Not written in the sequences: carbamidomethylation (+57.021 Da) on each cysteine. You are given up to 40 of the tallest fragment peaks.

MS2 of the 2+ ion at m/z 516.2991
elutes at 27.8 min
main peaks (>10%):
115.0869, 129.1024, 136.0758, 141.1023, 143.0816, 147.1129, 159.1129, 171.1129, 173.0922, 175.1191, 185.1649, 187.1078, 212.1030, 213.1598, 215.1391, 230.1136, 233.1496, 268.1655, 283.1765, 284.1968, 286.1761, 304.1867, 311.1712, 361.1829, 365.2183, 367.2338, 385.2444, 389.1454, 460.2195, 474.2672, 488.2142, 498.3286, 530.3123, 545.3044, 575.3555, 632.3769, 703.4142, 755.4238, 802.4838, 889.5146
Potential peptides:
- AASVAGPLFAK	0.99
Modifications: none | Elemental formula: C48H78N12O13 | Calculated mass: 1030.5811 Da | Precursor error: +2.4 ppm | Backbone bonds with an ion: 7 of 10 | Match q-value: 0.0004 | Precursor neutral mass: 1030.584 Da | Order not fixed by the main ion series: P7-L8, F9-A10
Marked peaks: a2 at 115.0869, y1-H2O at 129.1024, b2 at 143.0816, y1 at 147.1129, b3-H2O at 212.1030, b3 at 230.1136, internal-GPL at 268.1655, b4-H2O at 311.1712, y3 at 365.2183, y5 at 575.3555, y6 at 632.3769, y7 at 703.4142, y8 at 802.4838, y9 at 889.5146

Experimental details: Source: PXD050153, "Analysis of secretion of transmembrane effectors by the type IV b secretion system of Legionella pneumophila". The sample analysed here came from Legionella pneumophila. Digestion protease: trypsin. MS2 spectra: HCD, acquired on Q Exactive.